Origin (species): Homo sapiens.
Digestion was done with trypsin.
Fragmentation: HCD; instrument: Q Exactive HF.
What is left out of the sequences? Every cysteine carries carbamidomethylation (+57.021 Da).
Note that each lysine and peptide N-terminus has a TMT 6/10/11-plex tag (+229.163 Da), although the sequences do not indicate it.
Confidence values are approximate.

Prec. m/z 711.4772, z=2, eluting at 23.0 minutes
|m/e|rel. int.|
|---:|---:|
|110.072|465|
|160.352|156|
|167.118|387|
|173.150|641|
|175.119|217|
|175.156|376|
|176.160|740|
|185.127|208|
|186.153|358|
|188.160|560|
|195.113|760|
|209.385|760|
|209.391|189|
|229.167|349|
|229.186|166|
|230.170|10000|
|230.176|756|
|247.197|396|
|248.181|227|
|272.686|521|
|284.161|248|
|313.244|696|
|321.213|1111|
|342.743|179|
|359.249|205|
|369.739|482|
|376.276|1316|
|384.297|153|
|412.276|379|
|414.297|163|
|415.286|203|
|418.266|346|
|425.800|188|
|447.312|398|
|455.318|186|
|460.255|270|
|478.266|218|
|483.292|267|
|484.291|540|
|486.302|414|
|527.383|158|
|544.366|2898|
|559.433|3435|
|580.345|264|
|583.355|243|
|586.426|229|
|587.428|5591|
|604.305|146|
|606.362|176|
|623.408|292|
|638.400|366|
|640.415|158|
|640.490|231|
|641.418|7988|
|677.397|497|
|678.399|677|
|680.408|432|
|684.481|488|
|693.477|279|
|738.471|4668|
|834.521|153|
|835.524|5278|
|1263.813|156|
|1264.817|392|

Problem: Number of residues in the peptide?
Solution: Its length is 7 residues.

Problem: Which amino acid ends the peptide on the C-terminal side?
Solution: Lysine [K].

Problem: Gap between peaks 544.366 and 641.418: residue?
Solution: A residue mass of 97.053, that of proline (P), matches the observed gap of 97.052.

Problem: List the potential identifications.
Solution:
#1 KPPPPAK	99%

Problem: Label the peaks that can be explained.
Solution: [(167.118, "PP-CO internal"), (195.113, "PP internal"), (230.170, "cleaved tag"), (321.213, "y4(2+)"), (359.249, "y1-NH3"), (369.739, "y5(2+)"), (376.276, "y1"), (418.266, "y6(2+)"), (447.312, "y2"), (460.255, "PPPPA internal"), (544.366, "y3"), (559.433, "a1"), (587.428, "b1"), (623.408, "y4-H2O"), (641.418, "y4"), (684.481, "b2"), (738.471, "y5"), (835.524, "y6")]

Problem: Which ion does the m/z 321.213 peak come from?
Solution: The signal at m/z 321.213 corresponds to y4(2+), namely the last 4 residues (PPAK), charge 2+.